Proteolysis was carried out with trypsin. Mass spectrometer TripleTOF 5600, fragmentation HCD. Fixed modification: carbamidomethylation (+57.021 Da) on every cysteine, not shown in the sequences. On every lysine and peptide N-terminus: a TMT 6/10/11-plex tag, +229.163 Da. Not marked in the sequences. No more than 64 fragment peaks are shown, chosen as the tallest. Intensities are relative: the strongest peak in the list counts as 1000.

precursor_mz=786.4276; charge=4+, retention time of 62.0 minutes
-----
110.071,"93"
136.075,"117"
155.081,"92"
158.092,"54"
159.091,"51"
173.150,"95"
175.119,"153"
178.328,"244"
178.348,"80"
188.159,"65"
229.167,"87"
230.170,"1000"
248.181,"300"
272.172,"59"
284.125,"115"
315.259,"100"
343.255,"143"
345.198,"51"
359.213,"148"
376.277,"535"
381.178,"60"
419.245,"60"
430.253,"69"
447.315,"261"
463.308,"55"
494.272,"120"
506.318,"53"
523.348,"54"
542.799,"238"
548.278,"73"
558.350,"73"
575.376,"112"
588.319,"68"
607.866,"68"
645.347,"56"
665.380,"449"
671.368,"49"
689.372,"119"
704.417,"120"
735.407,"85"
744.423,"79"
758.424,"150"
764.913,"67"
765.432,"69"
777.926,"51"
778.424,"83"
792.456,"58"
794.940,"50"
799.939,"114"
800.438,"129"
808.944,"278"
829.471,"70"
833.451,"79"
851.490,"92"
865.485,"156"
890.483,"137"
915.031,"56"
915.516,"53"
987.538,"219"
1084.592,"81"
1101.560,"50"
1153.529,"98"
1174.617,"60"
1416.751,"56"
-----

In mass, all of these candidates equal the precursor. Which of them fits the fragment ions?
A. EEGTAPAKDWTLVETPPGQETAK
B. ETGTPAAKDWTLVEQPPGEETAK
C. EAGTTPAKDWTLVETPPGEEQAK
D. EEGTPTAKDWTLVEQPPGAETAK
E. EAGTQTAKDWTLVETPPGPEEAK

(C)
b and y ions matched: 4 for A, 9 for B, 18 for C, 3 for D and 5 for E.

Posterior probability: 99%
Matched peaks: 155.081 int(PG), 159.091 Imm-W, 230.170 intact tag, 284.125 int(PGE), 359.213 b1, 376.277 y1, 381.178 int(PPGE), 430.253 b2, 447.315 y2, 494.272 y7^2, 542.799 y8^2, 558.350 y3-NH3, 575.376 y3, 588.319 b4, 607.866 b8^2, 665.380 b9^2, 671.368 b5-H2O, 689.372 b5, 704.417 y4, 758.424 b10^2, 799.939 b11-H2O^2, 800.438 b11-H2O^2 13C, 808.944 b11^2, 865.485 b12^2, 890.483 y6, 987.538 y7, 1084.592 y8